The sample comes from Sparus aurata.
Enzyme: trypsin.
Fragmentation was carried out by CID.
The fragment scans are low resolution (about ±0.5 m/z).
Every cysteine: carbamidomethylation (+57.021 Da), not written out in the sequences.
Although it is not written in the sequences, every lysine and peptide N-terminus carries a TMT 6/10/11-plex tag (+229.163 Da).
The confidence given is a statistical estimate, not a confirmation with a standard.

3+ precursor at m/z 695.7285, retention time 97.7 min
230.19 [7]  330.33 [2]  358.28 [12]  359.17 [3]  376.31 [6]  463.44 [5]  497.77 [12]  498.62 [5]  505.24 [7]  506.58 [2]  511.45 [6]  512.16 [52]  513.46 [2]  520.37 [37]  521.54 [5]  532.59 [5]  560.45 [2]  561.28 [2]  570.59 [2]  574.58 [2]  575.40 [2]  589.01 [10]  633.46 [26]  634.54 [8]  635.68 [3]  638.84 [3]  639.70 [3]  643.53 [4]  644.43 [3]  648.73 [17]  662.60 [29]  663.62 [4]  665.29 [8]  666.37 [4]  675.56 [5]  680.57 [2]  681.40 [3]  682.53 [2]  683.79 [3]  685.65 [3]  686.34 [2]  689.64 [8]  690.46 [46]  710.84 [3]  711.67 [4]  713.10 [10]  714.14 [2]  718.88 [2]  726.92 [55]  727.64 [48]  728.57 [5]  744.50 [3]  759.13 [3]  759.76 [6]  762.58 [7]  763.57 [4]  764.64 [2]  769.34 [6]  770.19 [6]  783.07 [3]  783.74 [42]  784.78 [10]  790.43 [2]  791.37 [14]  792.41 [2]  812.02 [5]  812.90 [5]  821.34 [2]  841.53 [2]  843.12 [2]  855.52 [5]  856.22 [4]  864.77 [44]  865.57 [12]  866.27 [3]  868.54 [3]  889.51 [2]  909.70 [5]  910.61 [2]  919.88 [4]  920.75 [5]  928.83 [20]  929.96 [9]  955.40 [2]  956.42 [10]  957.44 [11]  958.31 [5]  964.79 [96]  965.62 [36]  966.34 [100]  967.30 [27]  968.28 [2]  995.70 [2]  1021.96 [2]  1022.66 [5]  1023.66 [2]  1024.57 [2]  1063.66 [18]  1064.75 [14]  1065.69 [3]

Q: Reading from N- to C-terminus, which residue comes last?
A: Lysine (K)

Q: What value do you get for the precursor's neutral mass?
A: Take the m/z, subtract 1.00728, multiply what remains by 3, and you get 2084.164 Da.

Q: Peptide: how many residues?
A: It has 12 residues.

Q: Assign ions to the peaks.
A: 358.28 = b1, 359.17 = b1 13C, 376.31 = y1, 463.44 = y2, 505.24 = b2, 512.16 = b4²⁺, 520.37 = y3, 521.54 = y3 13C, 589.01 = b6²⁺, 633.46 = y4, 634.54 = y4 13C, 662.60 = b7²⁺, 665.29 = b3, 666.37 = b3 13C, 726.92 = b8²⁺, 744.50 = y5-H2O, 762.58 = y5, 763.57 = y5 13C, 783.74 = b9²⁺, 791.37 = y10²⁺, 812.02 = b10²⁺, 864.77 = y11²⁺, 909.70 = y6, 910.61 = y6 13C, 1022.66 = b4, 1023.66 = b4 13C, 1063.66 = y8, 1064.75 = y8 13C

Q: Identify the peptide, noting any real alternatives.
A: QFCKPGFEIGSK
Posterior probability: 99%

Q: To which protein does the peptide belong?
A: Choline transporter-like protein (SLC44A5, A0A671UY88), residues 137 to 148.

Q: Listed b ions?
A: b1, b2, b3, b4, b6, b7, b8, b9 and b10.

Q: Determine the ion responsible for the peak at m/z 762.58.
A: mz=762.58; ion=y5; description=the last 5 residues (EIGSK), charge 1+

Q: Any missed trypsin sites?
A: It has none.